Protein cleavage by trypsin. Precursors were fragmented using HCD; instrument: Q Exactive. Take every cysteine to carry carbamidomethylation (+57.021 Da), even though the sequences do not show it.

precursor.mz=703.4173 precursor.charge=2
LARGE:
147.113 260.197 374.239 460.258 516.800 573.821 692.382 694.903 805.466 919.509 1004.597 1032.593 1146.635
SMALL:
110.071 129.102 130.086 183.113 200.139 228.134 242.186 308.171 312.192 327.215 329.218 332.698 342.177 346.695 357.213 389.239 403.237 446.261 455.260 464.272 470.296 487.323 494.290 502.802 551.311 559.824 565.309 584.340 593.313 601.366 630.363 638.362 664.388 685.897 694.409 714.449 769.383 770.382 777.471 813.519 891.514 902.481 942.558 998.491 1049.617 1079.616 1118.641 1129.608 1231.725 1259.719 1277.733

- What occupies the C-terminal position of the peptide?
  K, that is, lysine.

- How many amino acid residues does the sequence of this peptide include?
  12 residues.

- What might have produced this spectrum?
  GIRHEVININLK (almost certain)

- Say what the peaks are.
  b8^2+ (460.258) | b10^2+ (573.821) | b10 (1146.635) | b8 (919.509) | b9^2+ (516.800) | a9 (1004.597) | b7 (805.466) | b9 (1032.593) | y1 (147.113) | y3 (374.239) | y2 (260.197) | p-NH3^2+ (694.903) | b6 (692.382) | y1-H2O (129.102) | a11 (1231.725) | b11^2+ (630.363) | b5 (593.313) | int IN (228.134) | y3-NH3 (357.213) | y1-NH3 (130.086) | b11 (1259.719) | b10-NH3^2+ (565.309) | b7^2+ (403.237) | int IN-CO (200.139) | b3 (327.215) | a7 (777.471) | y5 (601.366) | b6^2+ (346.695) | a10 (1118.641) | y4 (487.323) | y9 (1079.616) | int NIN (342.177) | y6 (714.449) | b4-H2O (446.261) | p-H2O^2+ (694.409) | b4 (464.272) | y7 (813.519) | a6 (664.388) | y5-NH3 (584.340) | b10-NH3 (1129.608) | int ININ (455.260) | imm. H (110.071) | a8 (891.514) | y2-H2O (242.186) | b8-NH3 (902.481) | y4-NH3 (470.296) | y8 (942.558)

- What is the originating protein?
  Glutathione S-transferase omega-1 (GSTO1, P78417), residues 46 to 57.